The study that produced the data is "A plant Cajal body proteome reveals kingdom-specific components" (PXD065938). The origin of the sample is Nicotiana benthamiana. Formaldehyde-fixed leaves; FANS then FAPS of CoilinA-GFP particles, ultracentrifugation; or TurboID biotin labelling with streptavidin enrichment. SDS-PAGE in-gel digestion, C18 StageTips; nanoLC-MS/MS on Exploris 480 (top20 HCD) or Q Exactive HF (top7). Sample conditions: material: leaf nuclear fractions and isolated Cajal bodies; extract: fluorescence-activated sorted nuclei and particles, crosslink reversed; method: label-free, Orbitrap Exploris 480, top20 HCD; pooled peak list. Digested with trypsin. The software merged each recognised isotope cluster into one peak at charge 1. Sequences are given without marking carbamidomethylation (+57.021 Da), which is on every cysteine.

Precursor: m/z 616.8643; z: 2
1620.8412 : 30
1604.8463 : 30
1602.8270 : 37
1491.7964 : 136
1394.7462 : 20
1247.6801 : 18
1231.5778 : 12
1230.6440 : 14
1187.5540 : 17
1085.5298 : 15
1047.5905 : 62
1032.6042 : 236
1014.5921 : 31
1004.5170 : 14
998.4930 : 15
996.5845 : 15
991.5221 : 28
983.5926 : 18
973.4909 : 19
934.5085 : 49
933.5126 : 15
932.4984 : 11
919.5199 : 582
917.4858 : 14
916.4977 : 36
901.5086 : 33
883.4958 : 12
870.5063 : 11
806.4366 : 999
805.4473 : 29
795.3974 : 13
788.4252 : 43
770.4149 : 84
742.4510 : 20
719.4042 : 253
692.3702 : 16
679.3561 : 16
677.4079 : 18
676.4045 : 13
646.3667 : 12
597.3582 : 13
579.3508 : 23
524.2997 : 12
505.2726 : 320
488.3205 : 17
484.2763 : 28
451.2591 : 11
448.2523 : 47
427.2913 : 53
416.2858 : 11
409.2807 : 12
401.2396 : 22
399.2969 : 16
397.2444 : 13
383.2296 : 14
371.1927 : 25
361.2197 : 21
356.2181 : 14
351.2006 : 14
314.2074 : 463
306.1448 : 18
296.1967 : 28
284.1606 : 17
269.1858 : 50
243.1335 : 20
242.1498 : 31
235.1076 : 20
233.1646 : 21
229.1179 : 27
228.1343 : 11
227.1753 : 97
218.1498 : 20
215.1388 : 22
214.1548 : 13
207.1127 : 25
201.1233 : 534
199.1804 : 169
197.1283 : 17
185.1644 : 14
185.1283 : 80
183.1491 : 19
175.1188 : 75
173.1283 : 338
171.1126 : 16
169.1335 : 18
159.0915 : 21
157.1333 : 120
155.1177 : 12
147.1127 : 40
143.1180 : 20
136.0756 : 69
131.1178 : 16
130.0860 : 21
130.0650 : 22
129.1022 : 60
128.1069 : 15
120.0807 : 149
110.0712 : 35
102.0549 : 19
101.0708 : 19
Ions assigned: 175.12 -> y1 +R; 361.22 -> y3 +SV; 448.25 -> y4 +S; 505.27 -> y5 +G; 719.40 -> y7 +TL; 806.44 -> y8 +S; 919.52 -> y9 +L; 1032.60 -> y10 +L; 201.12 -> b2 +SL; 314.21 -> b3 +L; 427.29 -> b4 +L; 351.20 -> y7-H2O^2+; 788.43 -> y8-H2O; 901.51 -> y9-H2O; 451.26 -> y9-H2O^2+; 1014.59 -> y10-H2O; 296.20 -> b3-H2O; 409.28 -> b4-H2O; 597.36 -> b6-H2O; 173.13 -> a2; 399.30 -> a4; 143.12 -> int(LG-CO); 171.11 -> int(LG); 197.13 -> int(TL-H2O); 199.18 -> int(LL-CO); 215.14 -> int(TL); 227.18 -> int(LL)
ID: SLLLSTLGSSVR (0.99)
Mods: none; Chemical formula: C53H97N15O18; Matched intensity: 68%; Bond coverage: 8 of 11; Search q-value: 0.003; Observed mass: 1231.714 Da; Order not shown by the fragments: S1-L2, T6-L7, S10-V11